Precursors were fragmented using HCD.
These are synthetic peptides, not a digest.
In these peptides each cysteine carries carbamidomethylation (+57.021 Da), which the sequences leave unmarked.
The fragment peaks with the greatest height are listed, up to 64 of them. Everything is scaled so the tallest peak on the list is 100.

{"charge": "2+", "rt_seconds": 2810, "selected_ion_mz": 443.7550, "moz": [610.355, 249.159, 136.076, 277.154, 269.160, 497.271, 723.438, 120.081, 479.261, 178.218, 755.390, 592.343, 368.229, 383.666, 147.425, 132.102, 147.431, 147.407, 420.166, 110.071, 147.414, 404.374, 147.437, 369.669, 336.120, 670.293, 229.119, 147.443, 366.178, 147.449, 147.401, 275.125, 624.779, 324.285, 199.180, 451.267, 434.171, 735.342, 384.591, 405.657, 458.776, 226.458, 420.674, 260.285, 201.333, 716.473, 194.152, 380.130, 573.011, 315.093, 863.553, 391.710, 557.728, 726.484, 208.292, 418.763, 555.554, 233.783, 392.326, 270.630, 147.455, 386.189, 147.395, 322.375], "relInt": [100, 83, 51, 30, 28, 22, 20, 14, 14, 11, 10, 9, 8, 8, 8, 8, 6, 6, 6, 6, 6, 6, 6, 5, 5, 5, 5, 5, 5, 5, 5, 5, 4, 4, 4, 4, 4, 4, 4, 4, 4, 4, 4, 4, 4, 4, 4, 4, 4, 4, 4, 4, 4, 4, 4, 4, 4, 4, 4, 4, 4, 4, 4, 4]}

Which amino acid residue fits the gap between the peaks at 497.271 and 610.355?
A gap of 113.084 fits leucine or isoleucine (L/I), residue mass 113.084.

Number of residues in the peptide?
Residues: 7.

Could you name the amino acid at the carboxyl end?
L/I, that is, leucine or isoleucine.

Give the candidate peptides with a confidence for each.
YLLEVHL
How sure: 0.99

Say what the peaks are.
Imm-H 110.07, y1 132.10, Imm-Y 136.08, int(EV) 229.12, a2 249.16, y2 269.16, b2 277.15, int(EVH) 366.18, y3 368.23, y4-H2O 479.26, y4 497.27, y5-H2O 592.34, y5 610.36, y6 723.44

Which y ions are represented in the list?
y1, y2, y3, y4, y5 and y6.

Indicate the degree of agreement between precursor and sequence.
The theoretical m/z is 443.7553, which gives an error of -0.6 ppm.

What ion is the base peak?
m/z 610.355 = y5; the last 5 residues (LEVHL), charge 1+.

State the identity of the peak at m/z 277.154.
The ion at m/z 277.154 is b2, corresponding to the first 2 residues (YL), charge 1+.